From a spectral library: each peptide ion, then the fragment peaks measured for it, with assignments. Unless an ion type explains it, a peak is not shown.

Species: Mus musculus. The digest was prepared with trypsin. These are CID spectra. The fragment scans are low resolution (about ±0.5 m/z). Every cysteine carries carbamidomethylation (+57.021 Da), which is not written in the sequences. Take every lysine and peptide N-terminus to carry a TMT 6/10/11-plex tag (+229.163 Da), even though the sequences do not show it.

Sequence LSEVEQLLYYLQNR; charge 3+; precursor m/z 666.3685
289.16 141 (y2)
417.23 314 (y3)
418.18 71 (y3 isotope)
428.60 43 (y6 2+)
458.46 96 (b6 2+)
485.20 41 (y7 2+)
513.16 37 (y4-NH3)
514.04 12 (y4-NH3 isotope)
514.94 831 (b7 2+)
530.20 168 (y4)
571.22 613 (b8 2+)
653.05 999 (b9 2+)
657.93 138 (b4)
676.21 63 (y5-NH3)
677.25 28 (y5-NH3 isotope)
693.24 298 (y5)
694.41 106 (y5 isotope)
734.57 870 (b10 2+)
791.21 761 (b11 2+)
839.13 84 (y6-NH3)
840.23 39 (y6-NH3 isotope)
856.25 336 (y6)
857.38 210 (y6 isotope)
915.31 92 (b6)
916.33 44 (b6 isotope)
969.29 77 (y7)
970.40 58 (y7 isotope)
1028.27 63 (b7)
1029.28 38 (b7 isotope)
1141.64 35 (b8)
Conf.: firm, 99%

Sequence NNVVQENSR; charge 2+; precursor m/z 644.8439
316.33 77 (a1)
344.32 241 (b1)
359.22 149 (y3-NH3)
376.23 665 (y3)
458.32 507 (b2)
459.30 170 (b2 isotope)
505.21 130 (y4)
529.37 239 (a3)
557.45 999 (b3)
616.20 165 (y5-NH3)
633.20 290 (y5)
656.36 830 (b4)
657.38 53 (b4 isotope)
732.28 574 (y6)
733.29 36 (y6 isotope)
784.34 702 (b5)
785.47 48 (b5 isotope)
831.38 324 (y7)
885.46 130 (a6)
913.44 978 (b6)
914.47 138 (b6 isotope)
945.37 371 (y8)
946.32 65 (y8 isotope)
1027.50 259 (b7)
1114.41 255 (b8)
1115.41 107 (b8 isotope)
Conf.: firm, 99%

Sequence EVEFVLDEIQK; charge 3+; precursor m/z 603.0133
309.17 22 (y3 2+)
358.13 35 (y1-H2O)
376.25 443 (y1)
377.21 147 (y1 isotope)
431.23 20 (y5 2+)
473.86 74 (b6 2+)
487.12 25 (y2-NH3)
504.19 422 (y2)
505.31 132 (y2 isotope)
531.39 64 (b7 2+)
595.79 131 (b8 2+)
597.13 116 (precursor-H2O 3+)
617.22 45 (y3)
618.23 14 (y3 isotope)
652.46 999 (b9 2+)
833.19 51 (b5)
946.34 40 (b6)
947.33 30 (b6 isotope)
1190.34 39 (b8)
1191.40 19 (b8 isotope)
Conf.: firm, 99%

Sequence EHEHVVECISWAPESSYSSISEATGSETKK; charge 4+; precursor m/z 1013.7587
625.22 47 (b3)
681.95 81 (b9 2+)
716.53 136 (y2-NH3 or b10-H2O 2+)
782.91 74 (y18 3+)
804.82 29 (y11 2+)
854.21 556 (b12 2+)
1174.01 999 (y18 2+)
1208.72 52 (y7)
1345.80 45 (y21 2+)
Conf.: firm, 99%

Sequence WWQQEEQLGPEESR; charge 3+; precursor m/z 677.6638
262.14 182 (y2)
391.10 105 (y3)
394.32 105 (y7 2+)
558.76 730 (b6 2+)
617.05 532 (y5)
618.04 181 (y5 isotope)
622.86 999 (b7 2+)
651.46 301 (y11 2+)
674.12 722 (y6)
675.17 167 (y6 isotope)
708.06 943 (b9 2+)
715.43 93 (y12 2+)
730.12 240 (b3)
731.22 102 (b3 isotope)
841.19 82 (b4-NH3)
858.20 121 (b4)
859.20 76 (b4 isotope)
885.36 146 (b12 2+)
987.20 109 (b5)
1116.31 120 (b6)
1244.32 89 (b7)
1245.22 84 (b7 isotope)
Conf.: firm, 99%